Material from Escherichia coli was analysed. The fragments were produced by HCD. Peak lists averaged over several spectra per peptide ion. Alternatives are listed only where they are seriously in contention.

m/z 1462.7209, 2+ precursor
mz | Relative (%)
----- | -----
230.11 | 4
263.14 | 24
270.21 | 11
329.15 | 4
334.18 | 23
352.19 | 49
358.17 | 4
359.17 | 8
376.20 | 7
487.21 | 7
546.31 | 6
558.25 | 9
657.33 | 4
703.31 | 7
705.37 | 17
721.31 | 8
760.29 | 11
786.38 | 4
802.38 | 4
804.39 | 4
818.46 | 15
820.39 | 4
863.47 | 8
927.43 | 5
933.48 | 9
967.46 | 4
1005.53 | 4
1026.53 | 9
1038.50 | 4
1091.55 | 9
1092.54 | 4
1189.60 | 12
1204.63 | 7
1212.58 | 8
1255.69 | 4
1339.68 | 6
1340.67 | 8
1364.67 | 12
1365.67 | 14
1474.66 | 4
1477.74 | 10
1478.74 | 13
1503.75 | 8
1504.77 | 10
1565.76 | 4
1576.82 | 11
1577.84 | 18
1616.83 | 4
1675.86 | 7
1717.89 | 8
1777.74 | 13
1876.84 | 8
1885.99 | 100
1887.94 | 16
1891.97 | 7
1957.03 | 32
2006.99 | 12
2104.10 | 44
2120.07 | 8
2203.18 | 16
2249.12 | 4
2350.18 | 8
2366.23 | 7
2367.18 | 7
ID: FN[Deamidated]QLATEIDN[Deamidated]TVVLC[Carbamidomethyl]ISADLPFAQSR - highly likely, 95%
Mods: deamidation on N2, deamidation on N10 and carbamidomethylation on C15
Matched intensity: 27%
Bonds covered: 14 of 25
Taxon: Escherichia coli
Order taken from the database: F1-A5, N10-T11, S17-A18, P21-R26
Peak identities: 487.21 = b4-NH3, 558.25 = b5-NH3, 705.37 = y6, 818.46 = y7, 933.48 = y8, 1091.55 = y10, 1092.54 = y10 isotope, 1204.63 = y11, 1364.67 = y12, 1365.67 = y12 isotope, 1477.74 = y13, 1478.74 = y13 isotope, 1576.82 = y14, 1577.84 = y14 isotope, 1675.86 = y15, 1891.97 = y17, 2006.99 = y18, 2120.07 = y19, 2249.12 = y20, 2350.18 = y21